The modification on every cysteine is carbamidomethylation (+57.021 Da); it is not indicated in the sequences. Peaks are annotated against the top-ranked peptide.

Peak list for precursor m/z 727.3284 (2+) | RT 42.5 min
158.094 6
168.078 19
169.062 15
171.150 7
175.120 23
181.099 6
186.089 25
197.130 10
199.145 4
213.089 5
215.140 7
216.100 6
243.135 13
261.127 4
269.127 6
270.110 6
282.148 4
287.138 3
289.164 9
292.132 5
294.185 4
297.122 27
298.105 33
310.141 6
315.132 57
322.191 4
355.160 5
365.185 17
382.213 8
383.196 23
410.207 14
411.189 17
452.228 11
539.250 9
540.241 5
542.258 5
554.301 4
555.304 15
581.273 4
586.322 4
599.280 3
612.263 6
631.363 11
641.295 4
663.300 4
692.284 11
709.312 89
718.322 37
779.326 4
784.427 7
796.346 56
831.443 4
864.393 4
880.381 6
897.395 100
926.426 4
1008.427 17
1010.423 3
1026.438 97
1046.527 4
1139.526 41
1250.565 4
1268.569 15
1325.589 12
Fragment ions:
y1	175.120
y2	289.164
y3	452.228
y4	612.263
y5	709.312
y6	796.346
y7	897.395
y8	1026.438
y9	1139.526
y10	1268.569
y11	1325.589
y11^2	663.300
b2	186.089
b3	315.132
y5-NH3	692.284
y6-NH3	779.326
y8-H2O	1008.427
y10-H2O	1250.565
b2-H2O	168.078
b2-NH3	169.062
b3-H2O	297.122
b3-NH3	298.105
b4-H2O	410.207
b4-NH3	411.189
b5-H2O	539.250
a2	158.094
a3	287.138
prec-H2O^2	718.322
internal-EI-CO	215.140
internal-EI	243.135
Top candidate: QGEIETSPCYNR - very strong, 99%
Calculated monoisotopic mass: 1452.6303 Da; Matched intensity: 78%; Protein match: Immulectin (692630, Q7Z1E5); Location: 131-142; Species: Bombyx mori; Neutral mass: 1452.642 Da

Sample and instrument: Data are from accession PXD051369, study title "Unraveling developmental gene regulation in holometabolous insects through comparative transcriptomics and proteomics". Sample: Bombyx mori. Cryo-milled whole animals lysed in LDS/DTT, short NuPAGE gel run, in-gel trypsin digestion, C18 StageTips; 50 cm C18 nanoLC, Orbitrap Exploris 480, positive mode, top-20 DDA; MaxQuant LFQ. The sample: material: whole animal; time: egg, freshly laid (white); stage: egg. Digestion: trypsin. Acquisition: HCD on Orbitrap Exploris 480.